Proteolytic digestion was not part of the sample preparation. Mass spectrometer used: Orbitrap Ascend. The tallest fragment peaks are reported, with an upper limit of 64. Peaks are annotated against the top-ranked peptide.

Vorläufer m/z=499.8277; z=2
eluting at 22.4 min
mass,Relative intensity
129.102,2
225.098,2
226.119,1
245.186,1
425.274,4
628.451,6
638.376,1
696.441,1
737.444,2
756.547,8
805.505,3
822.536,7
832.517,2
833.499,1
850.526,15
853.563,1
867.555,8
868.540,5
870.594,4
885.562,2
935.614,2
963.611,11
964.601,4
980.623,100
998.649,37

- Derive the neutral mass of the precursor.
  Evaluating 2 × (m/z − 1.00728) gives 997.641 Da.

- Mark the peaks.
  245.186 (y2+) | 628.451 (y5+) | 756.547 (y6+) | 870.594 (y7+) | 867.555 (b7+) | 853.563 (y7-NH3+) | 225.098 (b2-H2O+) | 638.376 (b5-NH3+) | 737.444 (b6-NH3+) | 850.526 (b7-NH3+) | 425.274 (b7-H2O++) | 998.649 (precursor+)

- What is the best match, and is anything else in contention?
  QNKKRVLL 99%

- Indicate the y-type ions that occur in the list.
  y2, y5, y6 and y7.

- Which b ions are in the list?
  b7.

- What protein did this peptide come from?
  Small ribosomal subunit protein uS17 (RPS11, P62280), residues 18 to 25.